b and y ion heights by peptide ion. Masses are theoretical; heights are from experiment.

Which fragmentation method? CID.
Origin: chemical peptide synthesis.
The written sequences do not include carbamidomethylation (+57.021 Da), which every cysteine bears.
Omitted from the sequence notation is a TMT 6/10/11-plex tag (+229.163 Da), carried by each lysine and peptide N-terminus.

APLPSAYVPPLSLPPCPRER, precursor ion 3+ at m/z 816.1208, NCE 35
230.635 5 y3++
301.207 13 b1
359.177 2 y5++
398.260 2 b2
407.703 2 y6++
456.229 12 y7++
511.344 11 b3
512.771 4 y8++
556.287 3 y9++
557.315 4 y4
608.397 3 b4
612.830 3 y10++
661.356 6 y11++
695.429 30 b5
709.882 48 y12++
717.346 7 y5
759.417 21 y13++
766.466 25 b6
840.948 3 y14++
876.467 2 y15++
911.452 23 y7
919.983 3 y16++
929.529 25 b7
968.509 24 y17++
1024.536 3 y8
1025.051 5 y18++
1028.598 48 b8
1072.100 2 b18++
1073.578 100 y19++
1111.568 3 y9
1136.622 18 b19++
1224.652 1 y10
1321.704 4 y11
1418.757 11 y12
1422.819 1 b12
1535.903 3 b13

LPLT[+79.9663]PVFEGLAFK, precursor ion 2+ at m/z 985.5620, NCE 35
343.254 28 b1
376.276 11 y1
523.344 9 y2
553.391 8 b3
570.337 2 y8++
594.381 4 y3
618.863 3 y9++
707.465 6 y4
709.370 8 y10++
734.405 3 b4
764.487 20 y5
765.912 19 y11++
814.439 11 y12++
831.458 2 b5
893.529 11 y6
930.526 10 b6
1040.598 14 y7
1077.595 1 b7
1139.666 2 y8
1206.637 4 b8
1236.719 100 y9
1447.780 1 b11
1530.817 6 y11
1594.848 2 b12
1627.870 16 y12

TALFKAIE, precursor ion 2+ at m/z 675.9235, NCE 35
331.218 8 b1
402.255 12 b2
510.818 43 y7++
515.339 14 b3
545.855 61 b6++
602.397 100 b7++
662.407 7 b4
689.440 11 y4
836.508 16 y5
949.592 11 y6
1019.665 1 b5
1020.629 14 y7